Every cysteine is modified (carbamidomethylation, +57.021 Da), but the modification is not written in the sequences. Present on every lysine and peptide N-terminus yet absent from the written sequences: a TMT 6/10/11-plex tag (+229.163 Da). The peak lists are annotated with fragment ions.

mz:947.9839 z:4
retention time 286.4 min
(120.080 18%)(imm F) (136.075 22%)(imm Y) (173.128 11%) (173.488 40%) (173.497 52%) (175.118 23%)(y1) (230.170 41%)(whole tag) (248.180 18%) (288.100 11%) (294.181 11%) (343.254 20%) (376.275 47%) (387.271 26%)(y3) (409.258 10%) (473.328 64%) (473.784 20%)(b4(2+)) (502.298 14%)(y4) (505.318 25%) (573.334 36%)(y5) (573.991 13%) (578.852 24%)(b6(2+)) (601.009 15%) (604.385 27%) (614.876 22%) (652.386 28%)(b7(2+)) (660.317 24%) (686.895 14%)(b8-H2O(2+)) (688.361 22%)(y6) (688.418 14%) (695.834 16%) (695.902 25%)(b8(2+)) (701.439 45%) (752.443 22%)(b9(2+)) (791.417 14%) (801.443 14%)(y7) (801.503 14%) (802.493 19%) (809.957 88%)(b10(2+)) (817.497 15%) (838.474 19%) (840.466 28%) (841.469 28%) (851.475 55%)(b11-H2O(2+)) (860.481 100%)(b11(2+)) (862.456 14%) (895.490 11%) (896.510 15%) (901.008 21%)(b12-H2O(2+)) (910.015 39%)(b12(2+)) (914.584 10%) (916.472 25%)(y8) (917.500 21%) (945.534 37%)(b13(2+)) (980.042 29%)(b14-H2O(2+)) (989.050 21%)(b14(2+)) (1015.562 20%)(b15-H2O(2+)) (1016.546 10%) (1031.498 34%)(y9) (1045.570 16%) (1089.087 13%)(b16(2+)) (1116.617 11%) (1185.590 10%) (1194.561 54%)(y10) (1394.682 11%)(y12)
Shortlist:
* TEEKPIFSLDTVASAESMSIYDDIDADVLR, probability 0.99
Elemental formula: C160[13C]8H268N36[15N]2O58S; Error: -1.4 ppm; Backbone bonds with an ion: 21 of 29; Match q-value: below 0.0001; Protein match: ATP synthase subunit gamma (ATP5C1, A0A0B8RW24); Residues: 198-227; Species: Sus scrofa; Measured neutral mass: 3787.906 Da; Residues whose order the peaks leave open: T1-K4, P5-I6, A15-E16, S17-M18, S19-I20, V28-L29

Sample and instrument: Sample from Sus scrofa domesticus. Enzymatic digestion was performed using trypsin. Acquired on Orbitrap Fusion with HCD.